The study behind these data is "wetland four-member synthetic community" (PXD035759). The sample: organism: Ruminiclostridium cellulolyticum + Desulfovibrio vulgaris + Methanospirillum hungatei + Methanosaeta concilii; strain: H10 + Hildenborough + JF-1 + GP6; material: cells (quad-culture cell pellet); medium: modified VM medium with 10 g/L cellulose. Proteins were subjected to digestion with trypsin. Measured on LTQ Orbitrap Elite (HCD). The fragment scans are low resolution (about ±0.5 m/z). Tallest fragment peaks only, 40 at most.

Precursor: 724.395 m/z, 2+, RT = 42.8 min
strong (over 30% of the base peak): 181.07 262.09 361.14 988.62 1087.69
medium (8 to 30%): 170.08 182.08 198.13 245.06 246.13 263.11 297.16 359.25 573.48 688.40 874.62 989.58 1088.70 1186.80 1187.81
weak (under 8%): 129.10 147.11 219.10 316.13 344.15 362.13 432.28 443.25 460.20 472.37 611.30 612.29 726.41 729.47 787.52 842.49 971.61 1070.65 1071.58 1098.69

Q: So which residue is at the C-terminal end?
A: K, that is, lysine.

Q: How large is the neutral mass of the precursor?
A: That works out to 1446.775 Da: (m/z − 1.00728) × 2.

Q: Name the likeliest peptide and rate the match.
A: NM[+15.9949]VVNSVDTLLVK (very high)

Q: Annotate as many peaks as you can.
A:
| m/z | ion |
|---|---|
| 129.10 | y1-H2O+ |
| 147.11 | y1+ |
| 245.06 | b2-NH3+ |
| 246.13 | y2+ |
| 262.09 | b2+ |
| 344.15 | b3-NH3+ |
| 359.25 | y3+ |
| 361.14 | b3+ |
| 362.13 | b3+ M+1 |
| 432.28 | a4+ |
| 443.25 | b4-NH3+ |
| 460.20 | b4+ |
| 472.37 | y4+ |
| 573.48 | y5+ |
| 688.40 | y6+ |
| 787.52 | y7+ |
| 874.62 | y8+ |
| 971.61 | y9-NH3+ |
| 988.62 | y9+ |
| 989.58 | y9+ M+1 |
| 1070.65 | y10-NH3+ |
| 1087.69 | y10+ |
| 1088.70 | y10+ M+1 |
| 1186.80 | y11+ |
| 1187.81 | y11+ M+1 |

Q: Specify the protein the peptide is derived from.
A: Aldehyde-alcohol dehydrogenase (Ccel_3198, B8I0G2, Ruminiclostridium cellulolyticum), residues 5 to 17.